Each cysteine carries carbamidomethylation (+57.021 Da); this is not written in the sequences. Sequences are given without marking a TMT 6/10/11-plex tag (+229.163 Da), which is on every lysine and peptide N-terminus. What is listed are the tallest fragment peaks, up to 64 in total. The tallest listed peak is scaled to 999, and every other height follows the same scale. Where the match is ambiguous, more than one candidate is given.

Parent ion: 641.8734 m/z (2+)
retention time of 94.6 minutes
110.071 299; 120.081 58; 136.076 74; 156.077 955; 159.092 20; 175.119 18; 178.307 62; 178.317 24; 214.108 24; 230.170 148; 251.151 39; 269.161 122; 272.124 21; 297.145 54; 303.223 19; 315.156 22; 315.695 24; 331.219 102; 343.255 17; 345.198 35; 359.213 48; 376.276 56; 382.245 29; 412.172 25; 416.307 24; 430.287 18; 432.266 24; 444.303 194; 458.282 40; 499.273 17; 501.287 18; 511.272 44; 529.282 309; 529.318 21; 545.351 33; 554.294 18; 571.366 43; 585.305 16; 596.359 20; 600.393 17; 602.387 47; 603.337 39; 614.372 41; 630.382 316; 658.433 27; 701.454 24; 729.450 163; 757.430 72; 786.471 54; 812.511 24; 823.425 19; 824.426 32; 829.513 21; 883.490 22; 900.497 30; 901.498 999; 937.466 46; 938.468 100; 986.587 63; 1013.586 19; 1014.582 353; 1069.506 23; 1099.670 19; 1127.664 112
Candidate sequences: {"TLWVGDLLH": "very high"}
Modifications: only the fixed ones
Theoretical neutral mass: 1281.7284 Da
Backbone bonds with an ion: 8 of 8
Termini: one end was not made by the enzyme
Residues whose order the peaks leave open: none
Annotated peaks: 156.077 is y1, 269.161 is y2, 382.245 is y3, 554.294 is y5, 331.219 is b1, 444.303 is b2, 630.382 is b3, 729.450 is b4, 786.471 is b5, 901.498 is b6, 1014.582 is b7, 1127.664 is b8, 251.151 is y2-H2O, 883.490 is b6-H2O, 303.223 is a1, 416.307 is a2, 602.387 is a3, 701.454 is a4, 986.587 is a7, 1099.670 is a8, 272.124 is int. VGD, 110.071 is immonium H, 159.092 is immonium W, 230.170 is tag ion

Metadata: The biological material was derived from Arabidopsis thaliana. Recorded for this sample: strain: Col-4; material: seedlings; genotype: wild type; medium: half-strength Murashige and Skoog, 1% sucrose, agar; fraction: 5. The protein sample was treated with trypsin for digestion. Acquisition: HCD on Orbitrap Fusion Lumos.